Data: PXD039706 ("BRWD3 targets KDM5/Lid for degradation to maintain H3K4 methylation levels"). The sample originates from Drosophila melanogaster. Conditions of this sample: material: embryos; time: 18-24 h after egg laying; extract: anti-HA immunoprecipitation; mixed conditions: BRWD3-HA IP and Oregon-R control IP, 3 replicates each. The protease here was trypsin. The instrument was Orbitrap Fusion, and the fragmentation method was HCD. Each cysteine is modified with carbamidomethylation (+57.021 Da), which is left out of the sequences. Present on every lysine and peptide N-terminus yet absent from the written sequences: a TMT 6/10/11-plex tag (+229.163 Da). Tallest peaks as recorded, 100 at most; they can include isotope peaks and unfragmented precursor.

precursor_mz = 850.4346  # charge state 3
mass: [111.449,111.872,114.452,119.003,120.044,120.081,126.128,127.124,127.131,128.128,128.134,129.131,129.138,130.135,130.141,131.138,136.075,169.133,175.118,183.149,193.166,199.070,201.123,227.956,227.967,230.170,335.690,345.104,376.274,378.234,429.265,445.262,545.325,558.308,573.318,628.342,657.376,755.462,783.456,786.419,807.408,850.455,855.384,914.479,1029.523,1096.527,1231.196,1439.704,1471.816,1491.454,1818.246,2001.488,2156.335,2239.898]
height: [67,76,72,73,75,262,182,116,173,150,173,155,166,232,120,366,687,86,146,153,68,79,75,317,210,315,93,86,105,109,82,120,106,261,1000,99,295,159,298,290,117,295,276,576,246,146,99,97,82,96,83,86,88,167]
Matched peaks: tag reporter = 126.13, tag reporter = 127.12, tag reporter = 127.13, tag reporter = 128.13, tag reporter = 128.13, tag reporter = 129.13, tag reporter = 129.14, tag reporter = 130.14, tag reporter = 130.14, tag reporter = 131.14, y1 = 175.12, tag ion = 230.17, b2 = 429.27, b3 = 558.31, b4 = 657.38, b5 = 786.42, y6 = 855.38, b6 = 914.48, y8 = 1096.53, y11 = 1439.70
Leading candidate: QAEVEQPVTLEQIWNENHR
ID confidence: 99%
Also possible: none close
Modified residues: only the fixed ones
Precursor mass error: -2.1 ppm
Bond coverage: 9 of 18
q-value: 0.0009
Protein match: 2-(3-amino-3-carboxypropyl)histidine synthase subunit 2 (Dph2, Q9VFE9)
Protein positions: 22-40
Protein's organism: Drosophila melanogaster
Observed mass: 2548.282 Da